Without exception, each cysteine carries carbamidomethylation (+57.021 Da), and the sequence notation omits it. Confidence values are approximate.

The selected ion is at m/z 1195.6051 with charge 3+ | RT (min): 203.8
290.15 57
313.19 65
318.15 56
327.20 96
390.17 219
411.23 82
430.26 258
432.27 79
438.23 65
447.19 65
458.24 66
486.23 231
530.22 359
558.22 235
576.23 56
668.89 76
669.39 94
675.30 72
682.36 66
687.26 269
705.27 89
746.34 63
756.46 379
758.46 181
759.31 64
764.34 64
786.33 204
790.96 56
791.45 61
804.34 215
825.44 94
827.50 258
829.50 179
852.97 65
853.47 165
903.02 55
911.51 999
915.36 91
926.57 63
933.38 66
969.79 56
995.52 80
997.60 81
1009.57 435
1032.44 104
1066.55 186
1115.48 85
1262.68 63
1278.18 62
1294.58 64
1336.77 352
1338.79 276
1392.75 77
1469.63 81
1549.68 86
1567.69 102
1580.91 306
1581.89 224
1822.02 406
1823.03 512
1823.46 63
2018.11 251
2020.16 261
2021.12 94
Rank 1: EEGPYEVEVTYDGVPVPGSPFPLEAVAPTKPSKV (fairly high)
Error: -1.1 ppm
Explained intensity: 68%
Cleavages seen: 14 of 33
Source protein: Filamin-A (FLNA, P21333)
Position in protein: 1037-1070
Organism: Homo sapiens
Precursor neutral mass: 3583.793 Da
Residues the ladder does not order: E1-Y5, T10-V14, P15-V16, P17-S19, P20-F21, P22-E24, P28-K30, P31-V34
Annotated peaks: {"313.19": "int KPS", "318.15": "int GPY", "327.20": "int PTK", "390.17": "int PYE", "411.23": "int PLEA", "430.26": "y4", "438.23": "int PVPGS", "447.19": "int EGPY", "486.23": "int PGSPF", "558.22": "b5-H2O", "576.23": "b5", "668.89": "y13(2+)", "669.39": "y13(2+) M+1", "687.26": "b6-H2O", "705.27": "b6", "756.46": "y7", "786.33": "b7-H2O", "790.96": "y15(2+)", "804.34": "b7", "827.50": "y8", "911.51": "y18(2+)", "915.36": "b8-H2O", "926.57": "y9", "933.38": "b8", "997.60": "y10", "1009.57": "y20(2+)", "1032.44": "b9", "1115.48": "b10-H2O", "1336.77": "y13", "1549.68": "b14-H2O", "1567.69": "b14", "1580.91": "y15", "1822.02": "y18", "1823.03": "y18 M+1", "2018.11": "y20"}

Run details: The sample was sourced from Homo sapiens. The sample: material: saphenous vein tissue; clinical group: normal saphenous vein; extract: 0.5 M NaCl extract. The fragmentation method was HCD.